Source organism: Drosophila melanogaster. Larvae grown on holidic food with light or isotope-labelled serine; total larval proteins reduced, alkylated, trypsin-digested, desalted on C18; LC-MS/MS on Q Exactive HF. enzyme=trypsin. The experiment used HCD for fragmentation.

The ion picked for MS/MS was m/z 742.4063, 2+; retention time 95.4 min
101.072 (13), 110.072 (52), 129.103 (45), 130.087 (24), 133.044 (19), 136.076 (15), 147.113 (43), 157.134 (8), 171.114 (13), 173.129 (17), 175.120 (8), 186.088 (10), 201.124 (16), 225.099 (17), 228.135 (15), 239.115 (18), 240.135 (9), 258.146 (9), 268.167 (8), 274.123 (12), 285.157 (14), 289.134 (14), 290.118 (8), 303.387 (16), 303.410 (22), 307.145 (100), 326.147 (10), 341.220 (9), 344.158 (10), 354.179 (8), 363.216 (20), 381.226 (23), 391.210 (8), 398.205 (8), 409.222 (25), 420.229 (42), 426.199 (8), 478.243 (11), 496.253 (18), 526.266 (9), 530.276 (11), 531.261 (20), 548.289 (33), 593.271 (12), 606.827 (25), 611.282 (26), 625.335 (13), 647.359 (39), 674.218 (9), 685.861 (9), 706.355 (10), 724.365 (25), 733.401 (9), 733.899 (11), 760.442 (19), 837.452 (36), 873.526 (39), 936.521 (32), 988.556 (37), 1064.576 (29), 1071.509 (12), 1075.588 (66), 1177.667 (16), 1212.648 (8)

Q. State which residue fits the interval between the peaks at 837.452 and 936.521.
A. Subtraction gives 99.069, which matches the residue mass of valine (V) (99.068).

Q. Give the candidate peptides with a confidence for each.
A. IGTHSN(+0.98)LIVQLC(+57.02)K
P(correct): 99%

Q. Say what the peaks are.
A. 147.11 -> y1 +K, 307.15 -> y2 +C(+57.02), 420.23 -> y3 +L, 548.29 -> y4 +Q, 647.36 -> y5 +V, 760.44 -> y6 +I, 873.53 -> y7 +L, 988.56 -> y8 +N(+0.98), 1075.59 -> y9 +S, 1212.65 -> y10 +H, 606.83 -> y10^2, 685.86 -> y12^2 +GT, 171.11 -> b2 +IG, 409.22 -> b4 +TH, 496.25 -> b5 +S, 611.28 -> b6 +N(+0.98), 724.37 -> b7 +L, 837.45 -> b8 +I, 936.52 -> b9 +V, 1064.58 -> b10 +Q, 1177.67 -> b11 +L, 129.10 -> y1-H2O, 130.09 -> y1-NH3, 289.13 -> y2-H2O, 290.12 -> y2-NH3, 530.28 -> y4-H2O, 531.26 -> y4-NH3, 391.21 -> b4-H2O, 478.24 -> b5-H2O, 593.27 -> b6-H2O, 706.36 -> b7-H2O, 381.23 -> a4, 733.40 -> parent-H2O^2, 225.10 -> HS internal, 228.14 -> VQ internal, 239.12 -> TH internal, 274.12 -> LC(+57.02) internal, 326.15 -> THS internal, 341.22 -> IVQ internal, 101.07 -> imm(Q), 110.07 -> imm(H), 133.04 -> imm(C(cam)), 733.90 -> parent-H2O^2 isotope

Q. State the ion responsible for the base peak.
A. Assignment for m/z 307.145: y2, i.e. the last 2 residues (CK), charge 1+.

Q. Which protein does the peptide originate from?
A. Probable enoyl-CoA hydratase, mitochondrial (Echs1, Q7JR58), residues 234 to 246.